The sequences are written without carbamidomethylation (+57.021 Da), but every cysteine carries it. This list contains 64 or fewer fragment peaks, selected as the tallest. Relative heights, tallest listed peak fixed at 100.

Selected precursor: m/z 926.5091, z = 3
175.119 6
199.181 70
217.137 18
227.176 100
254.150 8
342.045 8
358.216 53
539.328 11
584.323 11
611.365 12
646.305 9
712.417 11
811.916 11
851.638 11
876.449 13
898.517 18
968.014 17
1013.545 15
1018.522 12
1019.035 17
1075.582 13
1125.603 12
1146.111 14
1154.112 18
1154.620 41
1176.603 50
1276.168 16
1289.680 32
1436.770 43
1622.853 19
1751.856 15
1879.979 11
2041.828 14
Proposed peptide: IIMIGTLTALQWFIYDSVKVYFR (0.99)
Theoretical neutral mass: 2776.5026 Da
Precursor error: +1.0 ppm
Matched intensity: 79%
Bonds covered: 15 of 22
From protein: Solute carrier family 25 member 3 (SLC25A3, Q00325)
Protein positions: 319-341
Species: Homo sapiens
Order taken from the database: T6-L7, A9-Q11, S17-V18, V20-F22
Matched peaks: 175.119 y1+, 584.323 y4+, 712.417 y5+, 898.517 y7+, 1013.545 y8+, 1176.603 y9+, 1289.680 y10+, 1436.770 y11+, 1622.853 y12+, 811.916 y12++, 968.014 y15++, 1018.522 y16++, 1125.603 y18++, 1154.112 y19++, 1276.168 y21++, 227.176 b2+, 358.216 b3+, 1879.979 b16+, 611.365 b6-H2O+, 199.181 a2+, 1154.620 y19++ 13C

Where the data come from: Sample source (organism): Homo sapiens. The protease used was trypsin. Method used for fragmentation: HCD.